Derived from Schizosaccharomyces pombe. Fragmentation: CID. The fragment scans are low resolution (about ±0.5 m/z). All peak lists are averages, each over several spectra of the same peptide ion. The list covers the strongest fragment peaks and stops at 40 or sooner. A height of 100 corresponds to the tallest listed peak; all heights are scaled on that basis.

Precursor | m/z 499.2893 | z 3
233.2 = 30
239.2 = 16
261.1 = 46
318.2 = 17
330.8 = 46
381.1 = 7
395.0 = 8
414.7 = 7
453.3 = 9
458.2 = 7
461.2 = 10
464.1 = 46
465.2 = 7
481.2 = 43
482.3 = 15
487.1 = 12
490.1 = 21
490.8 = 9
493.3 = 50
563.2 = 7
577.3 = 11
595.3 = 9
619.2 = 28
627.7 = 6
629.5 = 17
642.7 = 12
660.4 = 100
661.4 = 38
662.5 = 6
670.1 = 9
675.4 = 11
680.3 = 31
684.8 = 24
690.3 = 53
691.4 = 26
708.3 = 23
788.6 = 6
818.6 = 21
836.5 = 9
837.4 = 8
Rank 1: HTGWILKPVFAAR
ID confidence: 99%
Mods: none
Molecular formula: C72H110N20O15
Matched intensity: 46%
Fragment ions: b2 at 239.2, y6++ at 330.8, y7++ at 395.0, b8-H2O++ at 458.2, y4 at 464.1, y4 isotope at 465.2, precursor-H2O+++ at 493.3, y5 at 563.2, b5-H2O at 577.3, b5 at 595.3, y11++ at 629.5, y6 at 660.4, y12++ at 680.3, b6 at 708.3, y7 at 788.6, b7 at 836.5